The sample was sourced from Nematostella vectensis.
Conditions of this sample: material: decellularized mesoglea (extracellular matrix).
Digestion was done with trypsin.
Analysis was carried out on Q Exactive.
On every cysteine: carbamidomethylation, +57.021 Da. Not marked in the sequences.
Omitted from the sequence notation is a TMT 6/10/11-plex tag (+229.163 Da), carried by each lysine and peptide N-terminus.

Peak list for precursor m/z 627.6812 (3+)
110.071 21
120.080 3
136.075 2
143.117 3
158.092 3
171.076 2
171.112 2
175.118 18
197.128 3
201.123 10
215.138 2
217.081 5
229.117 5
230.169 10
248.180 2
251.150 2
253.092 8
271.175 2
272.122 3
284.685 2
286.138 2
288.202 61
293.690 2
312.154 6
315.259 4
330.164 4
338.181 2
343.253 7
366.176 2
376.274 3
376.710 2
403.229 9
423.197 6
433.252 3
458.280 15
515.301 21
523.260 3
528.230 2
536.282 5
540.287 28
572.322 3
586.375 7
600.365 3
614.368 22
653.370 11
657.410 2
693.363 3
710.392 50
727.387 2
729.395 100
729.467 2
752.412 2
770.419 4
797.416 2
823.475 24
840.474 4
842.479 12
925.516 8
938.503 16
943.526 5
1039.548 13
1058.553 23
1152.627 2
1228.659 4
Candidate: IDGVDITDIGLHDLR, 99%
Modifications: only the fixed ones
Theoretical neutral mass: 1880.0206 Da
Error: +0.6 ppm
Cleavages seen: 14 of 14
Protein match: Uncharacterized protein (NEMVEDRAFT_v1g10208, A7SM18)
Peak identities: 175.118 is y1; 288.202 is y2; 403.229 is y3; 540.287 is y4; 653.370 is y5; 710.392 is y6; 823.475 is y7; 938.503 is y8; 1039.548 is y9; 1152.627 is y10; 343.253 is b1; 458.280 is b2; 515.301 is b3; 614.368 is b4; 729.395 is b5; 842.479 is b6; 943.526 is b7; 1058.553 is b8; 1228.659 is b10; 797.416 is b13++; 158.092 is y1-NH3; 271.175 is y2-NH3; 523.260 is y4-NH3; 693.363 is y6-NH3; 925.516 is b7-H2O; 315.259 is a1; 586.375 is a4; 143.117 is internal IG-CO; 171.112 is internal IG; 197.128 is internal IT-H2O; 201.123 is internal DI-CO; 215.138 is internal IT; 217.081 is internal TD; 229.117 is internal DI; 251.150 is internal LH; 253.092 is internal HD; 272.122 is internal DGV; 286.138 is internal DIG; 312.154 is internal DIT-H2O; 330.164 is internal DIT; 366.176 is internal LHD; 423.197 is internal GLHD; 110.071 is imm H; 230.169 is cleaved tag